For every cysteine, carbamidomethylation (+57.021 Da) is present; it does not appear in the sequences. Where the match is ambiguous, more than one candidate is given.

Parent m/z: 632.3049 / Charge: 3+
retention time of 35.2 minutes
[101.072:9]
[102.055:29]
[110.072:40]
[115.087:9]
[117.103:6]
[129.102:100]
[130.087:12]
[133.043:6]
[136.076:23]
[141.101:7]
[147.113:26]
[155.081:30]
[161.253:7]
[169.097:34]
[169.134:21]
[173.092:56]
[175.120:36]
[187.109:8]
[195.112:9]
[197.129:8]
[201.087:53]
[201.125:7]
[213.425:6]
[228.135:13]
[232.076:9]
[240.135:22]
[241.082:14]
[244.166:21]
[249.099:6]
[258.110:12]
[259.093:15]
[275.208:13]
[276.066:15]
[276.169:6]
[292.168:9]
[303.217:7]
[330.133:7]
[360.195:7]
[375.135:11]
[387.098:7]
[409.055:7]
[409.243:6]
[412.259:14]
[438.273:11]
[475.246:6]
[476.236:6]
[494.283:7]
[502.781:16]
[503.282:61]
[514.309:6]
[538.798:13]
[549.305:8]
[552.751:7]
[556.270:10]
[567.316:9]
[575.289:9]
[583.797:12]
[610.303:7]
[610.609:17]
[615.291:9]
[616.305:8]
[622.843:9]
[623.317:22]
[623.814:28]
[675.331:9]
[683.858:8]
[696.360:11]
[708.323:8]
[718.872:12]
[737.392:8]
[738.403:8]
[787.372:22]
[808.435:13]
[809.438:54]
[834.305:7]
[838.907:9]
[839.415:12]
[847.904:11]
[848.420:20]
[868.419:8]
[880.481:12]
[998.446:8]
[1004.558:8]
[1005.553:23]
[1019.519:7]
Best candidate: AEEEAKNNEALEEYKK (0.99)
Elemental formula: C80H127N21O32
Theoretical neutral mass: 1893.8956 Da
Cleavages seen: 10 of 15
From protein: Myosin motor domain-containing protein (DPMN_026642, A0A9D4RDQ0)
Position in protein: 1273-1288
Order not shown by the fragments: A1-E2, A5-E9
Peak assignments: 102.055 Imm-E | 129.102 y1-H2O | 130.087 y1-NH3 | 136.076 Imm-Y | 147.113 y1 | 173.092 a2 | 201.087 b2 | 275.208 y2 | 330.133 b3 | 438.273 y3 | 549.305 y4-H2O | 567.316 y4 | 610.303 y10-H2O 2+ | 696.360 y5 | 718.872 y12 2+ | 809.438 y6 | 838.907 y14-H2O 2+ | 839.415 y14-NH3 2+ | 847.904 y14 2+ | 880.481 y7

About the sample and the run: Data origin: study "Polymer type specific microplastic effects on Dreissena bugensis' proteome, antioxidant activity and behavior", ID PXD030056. The specimen is from Dreissena rostriformis bugensis. Experimental condition: material: digestive gland. Enzymatic digestion was performed using trypsin. Source instrument: Q Exactive HF-X.